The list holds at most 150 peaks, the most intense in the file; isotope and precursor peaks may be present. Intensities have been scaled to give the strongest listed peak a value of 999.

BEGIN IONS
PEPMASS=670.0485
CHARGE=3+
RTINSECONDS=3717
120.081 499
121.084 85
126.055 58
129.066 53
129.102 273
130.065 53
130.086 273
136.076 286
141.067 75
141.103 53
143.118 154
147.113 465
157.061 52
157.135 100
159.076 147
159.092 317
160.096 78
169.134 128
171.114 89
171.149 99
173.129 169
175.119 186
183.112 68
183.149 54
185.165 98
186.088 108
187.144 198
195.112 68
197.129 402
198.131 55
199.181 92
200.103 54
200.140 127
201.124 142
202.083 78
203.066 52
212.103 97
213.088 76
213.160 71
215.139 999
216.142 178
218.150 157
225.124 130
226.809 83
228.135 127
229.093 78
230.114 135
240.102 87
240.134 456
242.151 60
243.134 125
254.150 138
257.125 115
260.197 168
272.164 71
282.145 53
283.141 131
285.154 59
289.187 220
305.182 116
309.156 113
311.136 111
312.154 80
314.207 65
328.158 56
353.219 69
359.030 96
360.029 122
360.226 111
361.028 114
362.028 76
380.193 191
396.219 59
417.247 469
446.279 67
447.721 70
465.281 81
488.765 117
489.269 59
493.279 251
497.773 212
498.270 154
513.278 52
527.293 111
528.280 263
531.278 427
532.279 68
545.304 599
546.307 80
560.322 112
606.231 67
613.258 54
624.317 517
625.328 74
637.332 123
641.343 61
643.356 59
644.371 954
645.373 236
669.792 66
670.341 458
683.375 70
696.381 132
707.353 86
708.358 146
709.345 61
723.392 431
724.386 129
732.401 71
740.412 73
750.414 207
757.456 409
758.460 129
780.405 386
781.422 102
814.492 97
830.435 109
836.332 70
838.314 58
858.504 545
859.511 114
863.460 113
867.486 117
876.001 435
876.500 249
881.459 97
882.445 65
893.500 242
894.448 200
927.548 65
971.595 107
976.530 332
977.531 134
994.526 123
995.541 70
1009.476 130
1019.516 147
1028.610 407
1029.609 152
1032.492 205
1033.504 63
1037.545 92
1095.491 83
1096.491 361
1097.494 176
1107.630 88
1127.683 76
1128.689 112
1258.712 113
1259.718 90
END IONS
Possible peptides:
1) ASVPPNALMVGLTLVQGAAAK, probability 0.99
PTMs: none
Mass error: +2.5 ppm
Explained intensity: 41%
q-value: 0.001
From protein: Pectin acetylesterase (OLEA9_A082062, A0A8S0SN86)
Protein positions: 49-69
Precursor neutral mass: 2007.124 Da
Termini: one end was not made by the enzyme
Residues whose order the peaks leave open: A1-S2, P4-A7
Fragment ions:
147.113: y1+
218.150: y2+
289.187: y3+
360.226: y4+
417.247: y5+
545.304: y6+
644.371: y7+
757.456: y8+
858.504: y9+
971.595: y10+
1028.610: y11+
1127.683: y12+
1258.712: y13+
876.001: y18++
159.076: b2+
637.332: b7+
750.414: b8+
881.459: b9+
1037.545: b11+
129.102: y1-H2O+
130.086: y1-NH3+
200.140: y2-H2O+
201.124: y2-NH3+
528.280: y6-NH3+
867.486: y18-NH3++
141.067: b2-H2O+
240.134: b3-H2O+
732.401: b8-H2O+
200.103: internal-GAA
257.125: internal-QGA
283.141: internal-PNA
285.154: internal-VQG
309.156: internal-PPN
314.207: internal-TLV
380.193: internal-PPNA
493.279: internal-PPNAL
624.317: internal-PPNALM
546.307: y6+ M+1
645.373: y7+ M+1
758.460: y8+ M+1
859.511: y9+ M+1
876.500: y18++ M+1
1029.609: y11+ M+1
1259.718: y13+ M+1

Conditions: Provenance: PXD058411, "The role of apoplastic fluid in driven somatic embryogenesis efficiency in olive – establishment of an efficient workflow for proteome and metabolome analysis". Sample origin: Olea europaea subsp. europaea. The sample: strain: cultivar Galega vulgar, embryogenic line; material: conditioned culture medium (secretome). Digestion: trypsin. The mass spectrometer used for acquisition was Orbitrap Exploris 240.